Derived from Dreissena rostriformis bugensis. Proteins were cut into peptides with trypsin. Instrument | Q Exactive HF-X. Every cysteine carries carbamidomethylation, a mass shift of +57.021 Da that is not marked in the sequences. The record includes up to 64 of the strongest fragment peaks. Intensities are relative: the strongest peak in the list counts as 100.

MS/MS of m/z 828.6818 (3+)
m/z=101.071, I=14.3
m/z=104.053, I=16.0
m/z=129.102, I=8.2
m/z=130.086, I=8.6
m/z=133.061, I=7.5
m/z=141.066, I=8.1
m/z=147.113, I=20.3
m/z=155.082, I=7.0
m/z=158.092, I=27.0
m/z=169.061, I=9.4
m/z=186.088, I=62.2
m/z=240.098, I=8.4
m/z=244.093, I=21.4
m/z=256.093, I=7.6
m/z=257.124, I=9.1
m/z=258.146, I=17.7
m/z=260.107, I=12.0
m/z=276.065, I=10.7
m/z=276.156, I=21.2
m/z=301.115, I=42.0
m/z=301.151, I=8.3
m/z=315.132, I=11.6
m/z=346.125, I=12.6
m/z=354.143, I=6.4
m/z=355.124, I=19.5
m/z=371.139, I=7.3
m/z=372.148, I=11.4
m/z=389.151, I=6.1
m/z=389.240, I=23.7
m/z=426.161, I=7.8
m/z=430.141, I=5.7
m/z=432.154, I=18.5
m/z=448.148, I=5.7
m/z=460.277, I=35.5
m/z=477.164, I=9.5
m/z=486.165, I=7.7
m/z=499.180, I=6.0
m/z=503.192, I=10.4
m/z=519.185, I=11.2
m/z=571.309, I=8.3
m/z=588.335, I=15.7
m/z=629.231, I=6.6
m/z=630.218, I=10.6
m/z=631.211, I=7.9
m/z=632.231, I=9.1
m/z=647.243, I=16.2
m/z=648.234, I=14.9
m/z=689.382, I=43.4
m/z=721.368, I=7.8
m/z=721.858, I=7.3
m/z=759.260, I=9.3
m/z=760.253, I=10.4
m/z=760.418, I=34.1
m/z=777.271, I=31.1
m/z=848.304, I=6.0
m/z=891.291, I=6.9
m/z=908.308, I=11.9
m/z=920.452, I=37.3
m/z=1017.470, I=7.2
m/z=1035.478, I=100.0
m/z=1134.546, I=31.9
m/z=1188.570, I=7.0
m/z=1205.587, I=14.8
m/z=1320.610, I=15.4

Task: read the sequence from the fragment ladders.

Precursor (3+) at m/z 828.6818: neutral mass 2483.024 Da.

y series | from C-terminus | start H2O + H+ (19.018):
y1 147.113: +128.095 = K
y2 276.156: +129.043 = E
y3 389.240: +113.084 = L/I
y4 460.277: +71.037 = A
y5 588.335: +128.058 = Q
y6 689.382: +101.047 = T
y7 760.418: +71.036 = A
y8 920.452: +160.034 = C(+57.02)
y9 1035.478: +115.026 = D
y10 1134.546: +99.068 = V
y11 1205.587: +71.041 = A
y12 1320.610: +115.023 = D
The gap from the last y ion to the whole peptide (MH+) is 1163.42, which corresponds to unidentified residues

From a start of one proton (1.007), the b ions read from the N-terminal end:
b2 186.088: +185.081 = a gap that may be A + N, or G + Q (this step gives no order)
b3 301.115: +115.027 = D
b4 432.154: +131.039 = M
b5 519.185: +87.031 = S
b6 648.234: +129.049 = E
b7 777.271: +129.037 = E
b8 908.308: +131.037 = M

Across the two ladders, b 908.308 to the complement of y 1320.610: 256.12 = maybe Q + Q

From these steps alone: [185.081 Da]DMSEEM[256.12 Da]DAVDCATQALEK. Each L may be isoleucine.

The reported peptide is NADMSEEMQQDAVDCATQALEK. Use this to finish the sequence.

NA accounts for the 185.081 gap (calc. 185.080).
QQ accounts for the 256.12 gap (calc. 256.117).
Peptide mass: 2483.025 Da (calculated).

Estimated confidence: 0.99
Ions assigned:
- 147.11: y1
- 276.16: y2
- 389.24: y3
- 460.28: y4
- 588.34: y5
- 689.38: y6
- 760.42: y7
- 920.45: y8
- 1035.48: y9
- 1134.55: y10
- 1205.59: y11
- 1320.61: y12
- 186.09: b2
- 301.12: b3
- 432.15: b4
- 519.19: b5
- 648.23: b6
- 777.27: b7
- 908.31: b8
- 129.10: y1-H2O
- 130.09: y1-NH3
- 258.15: y2-H2O
- 571.31: y5-NH3
- 1017.47: y9-H2O
- 169.06: b2-NH3
- 630.22: b6-H2O
- 759.26: b7-H2O
- 760.25: b7-NH3
- 891.29: b8-NH3
- 158.09: a2
- 244.09: int(QD)
- 257.12: int(QQ)
- 260.11: int(MQ)
- 276.07: int(DC)
- 301.15: int(ATQ)
- 315.13: int(QDA)
- 346.13: int(SEE)
- 371.14: int(EMQ-H2O)
- 372.15: int(QQD)
- 389.15: int(EMQ)
- 448.15: int(DCAT)
- 477.16: int(MSEE)
- 503.19: int(MQQD)
- 101.07: immonium Q
- 104.05: immonium M